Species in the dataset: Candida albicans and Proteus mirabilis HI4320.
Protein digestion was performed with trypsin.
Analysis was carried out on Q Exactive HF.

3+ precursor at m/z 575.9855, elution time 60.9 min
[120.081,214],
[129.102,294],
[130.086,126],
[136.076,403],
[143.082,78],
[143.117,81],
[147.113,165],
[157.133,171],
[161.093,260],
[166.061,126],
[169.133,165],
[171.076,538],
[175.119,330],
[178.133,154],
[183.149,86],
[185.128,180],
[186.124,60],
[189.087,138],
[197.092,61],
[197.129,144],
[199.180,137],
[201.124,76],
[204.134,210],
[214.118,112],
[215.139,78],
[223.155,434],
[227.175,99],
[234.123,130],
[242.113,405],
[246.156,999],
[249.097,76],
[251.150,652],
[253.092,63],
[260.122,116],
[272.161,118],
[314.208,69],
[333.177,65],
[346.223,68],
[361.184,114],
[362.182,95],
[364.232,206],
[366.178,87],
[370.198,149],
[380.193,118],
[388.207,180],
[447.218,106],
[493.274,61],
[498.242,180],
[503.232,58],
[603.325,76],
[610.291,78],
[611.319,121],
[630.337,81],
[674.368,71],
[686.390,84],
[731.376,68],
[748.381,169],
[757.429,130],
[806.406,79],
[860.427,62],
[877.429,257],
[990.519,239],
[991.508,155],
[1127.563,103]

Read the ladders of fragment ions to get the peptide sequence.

Precursor m/z 575.9855, charge 3+, neutral mass 1724.935 Da.

y ions: C-terminus first, starting mass water plus a proton (19.018):
y1 175.119: +156.101 = R
y2 246.156: +71.037 = A
y3 361.184: +115.028 = D
y4 498.242: +137.058 = H
y5 611.319: +113.077 = L/I
y6 748.381: +137.062 = H
y7 877.429: +129.048 = E
y8 990.519: +113.090 = L/I
y9 1127.563: +137.044 = H
Mass difference, last y ion to MH+: 598.38 = a gap, not read here

Stepping through the b ions from the N-terminus, beginning from a proton (1.007):
b2 189.087: +188.080 = tentatively G + M, or S + T, order unknown
b3 260.122: +71.035 = A

Between the cleavages of b 260.122 and y 1127.563, by the precursor mass: 339.26 = a gap, not read here

These singly charged ions give only part of the sequence: <188.080>A<339.26>HLEHLHDAR. Mass does not tell L from I, so L stands for either.

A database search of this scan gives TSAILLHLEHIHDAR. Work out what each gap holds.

188.080 = TS (calculated 188.080)
339.26 = ILL (calculated 339.252)
Calculated mass 1724.932 Da; observed 1724.935 Da.

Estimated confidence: very high, 99%
Fragment assignments: 161.093 is a2+; 171.076 is b2-H2O+; 175.119 is y1+; 189.087 is b2+; 242.113 is b3-H2O+; 246.156 is y2+; 260.122 is b3+; 272.161 is SAI internal; 361.184 is y3+; 362.182 is HLE-H2O internal; 364.232 is LLH internal; 366.178 is y6-NH3++; 380.193 is HLE internal; 388.207 is HIH internal; 493.274 is LHLE internal; 498.242 is y4+; 503.232 is HIHD internal; 611.319 is y5+; 674.368 is b12-H2O++; 748.381 is y6+; 877.429 is y7+; 990.519 is y8+; 1127.563 is y9+